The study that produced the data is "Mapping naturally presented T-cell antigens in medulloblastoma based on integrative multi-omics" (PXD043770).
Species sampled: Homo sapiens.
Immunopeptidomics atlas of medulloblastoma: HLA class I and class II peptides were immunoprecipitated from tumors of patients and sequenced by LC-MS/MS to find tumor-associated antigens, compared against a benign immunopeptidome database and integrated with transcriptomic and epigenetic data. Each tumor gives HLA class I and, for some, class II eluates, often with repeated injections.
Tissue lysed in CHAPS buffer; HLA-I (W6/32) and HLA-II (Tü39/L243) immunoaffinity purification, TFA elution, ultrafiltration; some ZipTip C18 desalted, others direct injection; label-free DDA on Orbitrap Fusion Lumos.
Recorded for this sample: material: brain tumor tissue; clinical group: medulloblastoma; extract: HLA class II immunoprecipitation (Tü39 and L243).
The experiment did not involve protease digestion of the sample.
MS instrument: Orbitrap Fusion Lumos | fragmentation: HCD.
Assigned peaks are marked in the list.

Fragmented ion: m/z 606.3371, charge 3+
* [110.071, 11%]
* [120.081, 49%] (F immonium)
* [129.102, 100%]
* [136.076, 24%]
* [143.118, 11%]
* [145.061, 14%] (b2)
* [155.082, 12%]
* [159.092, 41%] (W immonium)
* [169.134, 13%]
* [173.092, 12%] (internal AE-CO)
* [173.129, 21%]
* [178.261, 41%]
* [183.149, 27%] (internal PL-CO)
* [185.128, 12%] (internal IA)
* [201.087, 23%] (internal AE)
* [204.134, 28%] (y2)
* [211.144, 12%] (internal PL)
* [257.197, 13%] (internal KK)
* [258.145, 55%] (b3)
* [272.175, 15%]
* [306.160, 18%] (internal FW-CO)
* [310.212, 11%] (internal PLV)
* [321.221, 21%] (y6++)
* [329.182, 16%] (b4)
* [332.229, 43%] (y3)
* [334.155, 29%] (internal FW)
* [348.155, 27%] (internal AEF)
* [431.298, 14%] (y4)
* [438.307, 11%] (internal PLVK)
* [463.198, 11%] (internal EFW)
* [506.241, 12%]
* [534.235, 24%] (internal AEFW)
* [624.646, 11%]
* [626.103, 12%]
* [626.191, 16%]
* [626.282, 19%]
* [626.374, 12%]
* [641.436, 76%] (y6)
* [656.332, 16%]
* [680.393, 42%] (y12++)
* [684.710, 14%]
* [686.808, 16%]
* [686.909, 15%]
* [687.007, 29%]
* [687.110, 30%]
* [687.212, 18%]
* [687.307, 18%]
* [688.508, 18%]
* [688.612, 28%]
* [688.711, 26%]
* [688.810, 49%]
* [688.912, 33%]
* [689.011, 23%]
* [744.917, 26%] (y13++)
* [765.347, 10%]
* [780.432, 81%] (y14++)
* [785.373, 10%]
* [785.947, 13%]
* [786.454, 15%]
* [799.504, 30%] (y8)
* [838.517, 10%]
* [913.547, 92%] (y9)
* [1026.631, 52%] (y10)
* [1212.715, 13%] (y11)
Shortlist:
1. SGIAEFWINGTPLVKKG (prob. 99%)
Modifications: none; Chemical formula: C85H133N21O23; Mass error: +0.6 ppm; Matched intensity: 56%; Protein: Serum amyloid P-component (APCS, P02743); Protein positions: 121-137